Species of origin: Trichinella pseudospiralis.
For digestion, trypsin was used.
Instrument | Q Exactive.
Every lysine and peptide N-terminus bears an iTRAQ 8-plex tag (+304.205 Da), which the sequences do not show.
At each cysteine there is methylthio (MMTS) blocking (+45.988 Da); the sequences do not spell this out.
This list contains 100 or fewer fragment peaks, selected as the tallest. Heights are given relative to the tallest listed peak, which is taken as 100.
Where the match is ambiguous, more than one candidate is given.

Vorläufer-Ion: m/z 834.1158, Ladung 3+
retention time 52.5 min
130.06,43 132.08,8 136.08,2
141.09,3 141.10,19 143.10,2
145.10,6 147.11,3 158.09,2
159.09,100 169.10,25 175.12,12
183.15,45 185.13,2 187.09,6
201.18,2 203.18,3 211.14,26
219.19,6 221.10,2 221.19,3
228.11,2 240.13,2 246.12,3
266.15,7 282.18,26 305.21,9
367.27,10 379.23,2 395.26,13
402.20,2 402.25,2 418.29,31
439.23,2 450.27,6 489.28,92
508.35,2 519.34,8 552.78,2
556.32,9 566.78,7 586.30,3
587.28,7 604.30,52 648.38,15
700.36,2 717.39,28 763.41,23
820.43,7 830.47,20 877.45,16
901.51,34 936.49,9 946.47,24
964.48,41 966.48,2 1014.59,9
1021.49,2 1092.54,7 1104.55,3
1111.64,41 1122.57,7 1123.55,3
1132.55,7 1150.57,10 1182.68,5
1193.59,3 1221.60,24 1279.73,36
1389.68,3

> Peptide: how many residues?
It has 22 residues.

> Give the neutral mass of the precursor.
By the relation M = (m/z − 1.00728) × 3, M is 2499.326 Da.

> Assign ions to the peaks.
159.09,imm W
489.28,y_5
604.30,y_6
183.15,internal PI-28
964.48,b_7
1111.64,y_11
1279.73,y_13
901.51,y_9
418.29,b_1
717.39,y_7
282.18,internal API
211.14,internal PI
169.10,internal AP
946.47,b_7-18
1221.60,b_9
763.41,b_4
830.47,y_8
141.10,internal AP-28
877.45,b_6
648.38,b_3
395.26,internal PIAL
175.12,y_1
1150.57,b_8
1014.59,y_10
556.32,y_11^2
936.49,a_7
519.34,b_2
587.28,y_6-17
266.15,internal PAP
1122.57,a_8
820.43,b_5
1132.55,b_8-18
450.27,internal PAPIA
1182.68,y_12
586.30,y_6-18
1389.68,b_11
402.25,y_4
700.36,y_7-17
158.09,y_1-17
185.13,internal IA
508.35,internal PIALI
379.23,internal PAPI
240.13,internal APA

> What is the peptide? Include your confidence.
LTEN[Deamidated]GGSWAPAPIALIN[Deamidated]SGGIR
Chance of being right: 99%
Other contenders: none close